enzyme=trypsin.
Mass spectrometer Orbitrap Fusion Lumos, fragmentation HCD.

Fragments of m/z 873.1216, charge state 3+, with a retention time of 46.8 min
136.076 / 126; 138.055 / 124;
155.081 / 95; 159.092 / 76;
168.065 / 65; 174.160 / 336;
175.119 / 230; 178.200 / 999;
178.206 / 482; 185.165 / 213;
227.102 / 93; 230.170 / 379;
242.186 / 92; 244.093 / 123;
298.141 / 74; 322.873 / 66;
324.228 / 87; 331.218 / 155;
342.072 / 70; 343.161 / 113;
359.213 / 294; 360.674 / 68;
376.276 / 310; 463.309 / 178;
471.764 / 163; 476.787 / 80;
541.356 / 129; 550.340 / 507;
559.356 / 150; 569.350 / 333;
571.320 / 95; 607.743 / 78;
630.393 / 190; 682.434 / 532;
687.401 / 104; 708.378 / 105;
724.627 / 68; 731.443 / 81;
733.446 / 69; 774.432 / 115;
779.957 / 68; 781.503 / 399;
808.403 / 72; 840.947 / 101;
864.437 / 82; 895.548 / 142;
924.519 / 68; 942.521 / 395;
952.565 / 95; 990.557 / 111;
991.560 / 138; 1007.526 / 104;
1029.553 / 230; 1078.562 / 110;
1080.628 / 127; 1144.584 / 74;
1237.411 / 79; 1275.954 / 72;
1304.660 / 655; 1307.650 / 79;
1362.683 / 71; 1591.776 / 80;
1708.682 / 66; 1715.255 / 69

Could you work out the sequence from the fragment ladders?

The 3+ precursor at m/z 873.1216 corresponds to a neutral mass of 2616.343 Da.

Starting from water plus a proton (19.018), the y series reads from the C-terminus:
y1 376.276: +357.258 = K(+229.16)
y2 463.309: +87.033 = S
y3 550.340: +87.031 = S
y4 687.401: +137.061 = H
y5 774.432: +87.031 = S
y7 942.521: +168.089 = a gap that may be A + P (this step gives no order)
y8 1029.553: +87.032 = S
y9 1144.584: +115.031 = D
y10 1307.650: +163.066 = Y
Intact peptide (MH+) less the final y ion: 1309.70 = a gap of unknown composition

b ions read from the N-terminal end; the starting point is a proton (1.007):
b1 359.213: +358.206 = E with the terminal +229.16
b3 569.350: +210.137 = a gap that may be L/I + P (this step gives no order)
b4 682.434: +113.084 = L/I
b5 781.503: +99.069 = V
b6 895.548: +114.045 = N
b7 952.565: +57.017 = G
b8 1080.628: +128.063 = Q

The complement of y 1307.650 lies 230.08 from b 1080.628: a gap that may be E + T (this step gives no order)

Putting the steps together: (+229.16)-E[210.137 Da]LVNGQ[230.08 Da]YDS[168.089 Da]SHSSK(+229.16). This is not a full sequence. Mass does not tell L from I, so L stands for either.

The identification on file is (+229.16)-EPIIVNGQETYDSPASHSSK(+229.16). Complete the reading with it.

- PI: calculated 210.137, observed 210.137
- ET: calculated 230.090, observed 230.08
- PA: calculated 168.090, observed 168.089
Calculated mass 2616.344 Da; observed 2616.343 Da.

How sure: 99%
Matched peaks: 136.076 immonium Y | 230.170 cleaved tag | 324.228 PII internal | 331.218 a1 | 343.161 SPAS internal | 359.213 b1 | 376.276 y1 | 463.309 y2 | 471.764 y7²⁺ | 541.356 a3 | 550.340 y3 | 569.350 b3 | 682.434 b4 | 687.401 y4 | 774.432 y5 | 781.503 b5 | 895.548 b6 | 924.519 y7-H2O | 942.521 y7 | 952.565 b7 | 1029.553 y8 | 1080.628 b8 | 1144.584 y9 | 1307.650 y10